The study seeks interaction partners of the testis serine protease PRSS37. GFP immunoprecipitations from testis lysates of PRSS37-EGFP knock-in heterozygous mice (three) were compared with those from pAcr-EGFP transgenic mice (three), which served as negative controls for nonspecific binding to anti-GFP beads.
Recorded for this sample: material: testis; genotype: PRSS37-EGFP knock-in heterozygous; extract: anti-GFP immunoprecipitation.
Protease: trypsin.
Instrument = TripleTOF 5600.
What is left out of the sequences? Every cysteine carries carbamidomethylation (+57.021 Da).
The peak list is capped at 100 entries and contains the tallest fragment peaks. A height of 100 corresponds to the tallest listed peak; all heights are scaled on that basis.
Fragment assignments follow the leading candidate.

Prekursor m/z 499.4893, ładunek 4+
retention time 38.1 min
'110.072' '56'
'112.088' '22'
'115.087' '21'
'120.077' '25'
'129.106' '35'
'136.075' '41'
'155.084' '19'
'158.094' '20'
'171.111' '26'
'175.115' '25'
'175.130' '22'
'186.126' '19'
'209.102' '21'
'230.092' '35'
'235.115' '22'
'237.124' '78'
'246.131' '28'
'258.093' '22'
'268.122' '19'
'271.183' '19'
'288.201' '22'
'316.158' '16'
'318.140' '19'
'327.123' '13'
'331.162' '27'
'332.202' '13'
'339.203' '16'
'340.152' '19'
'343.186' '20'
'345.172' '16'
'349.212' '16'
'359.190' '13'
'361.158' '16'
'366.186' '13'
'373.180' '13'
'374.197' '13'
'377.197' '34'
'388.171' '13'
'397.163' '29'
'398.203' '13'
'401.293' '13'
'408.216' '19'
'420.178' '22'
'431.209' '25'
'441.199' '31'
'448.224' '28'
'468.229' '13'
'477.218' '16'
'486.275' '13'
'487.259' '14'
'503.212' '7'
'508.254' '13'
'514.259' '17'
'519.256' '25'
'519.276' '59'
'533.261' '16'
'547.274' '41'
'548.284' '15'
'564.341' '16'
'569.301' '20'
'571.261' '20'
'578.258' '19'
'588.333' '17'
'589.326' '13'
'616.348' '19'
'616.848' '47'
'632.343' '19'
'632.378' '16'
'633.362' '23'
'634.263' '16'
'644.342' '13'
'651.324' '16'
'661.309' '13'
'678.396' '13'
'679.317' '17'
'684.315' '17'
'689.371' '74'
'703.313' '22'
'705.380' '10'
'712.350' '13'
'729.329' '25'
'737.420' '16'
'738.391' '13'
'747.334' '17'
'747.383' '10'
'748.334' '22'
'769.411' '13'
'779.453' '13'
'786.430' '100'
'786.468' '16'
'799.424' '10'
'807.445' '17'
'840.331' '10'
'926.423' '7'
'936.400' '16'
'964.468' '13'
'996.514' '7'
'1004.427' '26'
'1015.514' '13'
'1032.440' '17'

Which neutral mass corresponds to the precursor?
It is 1993.928 Da, since (m/z − 1.00728) × 4 gives that value.

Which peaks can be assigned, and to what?
175.115 → y_1 +R
288.201 → y_2 +L
448.224 → y_3 +C
519.276 → y_4 +A
632.343 → y_5 +L
689.371 → y_6 +G
786.430 → y_7 +P
441.199 → b_3 +RM[Oxidation]H
578.258 → b_4 +H
679.317 → b_5 +T
340.152 → b_5^2
420.178 → b_6^2 +C
936.400 → b_7 +P
158.094 → y_1-NH3
431.209 → y_3-NH3
769.411 → y_7-NH3
514.259 → b_4-CH4SO
661.309 → b_5-H2O
339.203 → int. PGLA
110.072 → Imm-H
112.088 → Imm-R-NH3

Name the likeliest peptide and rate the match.
RM[Oxidation]HHTCPCLPGLACLR [0.99]

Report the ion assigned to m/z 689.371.
m/z 689.371 = y_6; the last 6 residues (GLACLR), charge 1+.

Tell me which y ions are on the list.
y1, y2, y3, y4, y5, y6 and y7.

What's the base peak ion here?
The identity of the m/z 786.430 peak is y_7: the last 7 residues (PGLACLR), charge 1+.

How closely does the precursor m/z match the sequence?
Compared with the calculated m/z (499.4878), the error amounts to +3.1 ppm.